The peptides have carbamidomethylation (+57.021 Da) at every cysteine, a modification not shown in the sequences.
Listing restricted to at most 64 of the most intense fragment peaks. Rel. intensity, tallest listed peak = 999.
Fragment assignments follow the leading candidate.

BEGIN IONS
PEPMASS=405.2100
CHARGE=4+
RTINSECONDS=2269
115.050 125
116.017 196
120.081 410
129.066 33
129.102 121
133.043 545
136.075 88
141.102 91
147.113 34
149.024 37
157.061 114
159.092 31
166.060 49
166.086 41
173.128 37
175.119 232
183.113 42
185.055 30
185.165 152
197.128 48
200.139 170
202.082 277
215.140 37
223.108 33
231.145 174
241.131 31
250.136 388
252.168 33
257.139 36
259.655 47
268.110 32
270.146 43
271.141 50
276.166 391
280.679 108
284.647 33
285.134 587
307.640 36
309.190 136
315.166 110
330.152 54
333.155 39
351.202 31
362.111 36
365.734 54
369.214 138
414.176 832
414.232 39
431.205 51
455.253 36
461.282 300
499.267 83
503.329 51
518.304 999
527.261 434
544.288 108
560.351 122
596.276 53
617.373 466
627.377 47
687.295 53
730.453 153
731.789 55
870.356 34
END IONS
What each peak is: 120.081 is F immonium | 133.043 is C(cam) immonium | 175.119 is y1 | 202.082 is int. SN | 257.139 is a2 | 259.655 is y3++ | 276.166 is y2 | 285.134 is b2 | 309.190 is y4++ | 315.166 is int. SNL | 362.111 is int. CSN | 365.734 is y5++ | 414.176 is b3 | 414.232 is int. SNLV | 499.267 is a4 | 518.304 is y3 | 527.261 is b4 | 617.373 is y4 | 687.295 is b5 | 730.453 is y5 | 870.356 is b7-H2O
Best match: FHEICSNLVK[+114.0429]TR
Match probability: 99%
Modified residues: a diglycine remnant of ubiquitin on K10 | Elemental formula: C69H112N22O21S | Calculated monoisotopic mass: 1616.8093 Da | Matched intensity: 63% | Bonds covered: 9 of 11 | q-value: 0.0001 | From protein: ADP-ribosylation factor-like protein 6-interacting protein 1 (Arl6ip1, Q9JKW0) | Protein positions: 105-116

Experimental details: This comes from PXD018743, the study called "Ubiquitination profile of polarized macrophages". Sampled organism(s): Mus musculus. Experimental condition: material: macrophages; treatment: interleukin-4; extract: K-ε-GG ubiquitin remnant peptide enrichment. Protease for the digest: trypsin. The spectra come from Q Exactive, and fragmentation was by HCD.